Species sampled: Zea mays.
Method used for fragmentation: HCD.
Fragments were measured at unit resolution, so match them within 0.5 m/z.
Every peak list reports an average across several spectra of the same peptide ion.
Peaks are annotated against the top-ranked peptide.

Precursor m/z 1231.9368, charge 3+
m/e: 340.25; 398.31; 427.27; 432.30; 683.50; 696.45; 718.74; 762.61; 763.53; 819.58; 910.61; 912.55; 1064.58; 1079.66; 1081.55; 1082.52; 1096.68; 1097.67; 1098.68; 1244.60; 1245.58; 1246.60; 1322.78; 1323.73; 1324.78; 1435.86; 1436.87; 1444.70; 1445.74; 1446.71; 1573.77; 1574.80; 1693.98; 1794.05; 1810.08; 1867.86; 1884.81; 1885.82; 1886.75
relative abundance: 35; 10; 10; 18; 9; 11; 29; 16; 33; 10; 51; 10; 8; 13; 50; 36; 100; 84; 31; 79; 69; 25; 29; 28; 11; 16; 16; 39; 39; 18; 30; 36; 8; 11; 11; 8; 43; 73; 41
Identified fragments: 432.30 is y3 | 1081.55 is y8 | 1244.60 is y9 | 1444.70 is y11 | 1573.77 is y12 | 1884.81 is y15 | 763.53 is b7 | 910.61 is b8 | 1096.68 is b9 | 1322.78 is b11 | 1435.86 is b12 | 718.74 is b12++ | 1810.08 is b16 | 819.58 is y6-H2O | 1064.58 is y8-NH3 | 1867.86 is y15-NH3 | 1079.66 is b9-NH3 | 1693.98 is b15-NH3 | 1082.52 is y8 iso1 | 1097.67 is b9 iso1 | 1245.58 is y9 iso1 | 1323.73 is b11 iso1 | 1436.87 is b12 iso1 | 1445.74 is y11 iso1 | 1574.80 is y12 iso1
Possible identities:
1. LNSVVHLFWPEISTSVPTIESLYEDEEFEQR, 90%
Modified residues: none
Molecular formula: C168H249N39O55
Theoretical neutral mass: 3692.7886 Da
Bond coverage: 11 of 30
Stretches of unproven order: L1-L7, P10-E11, S13-V16, P17-I19, S21-L22, E24-F28, E29-R31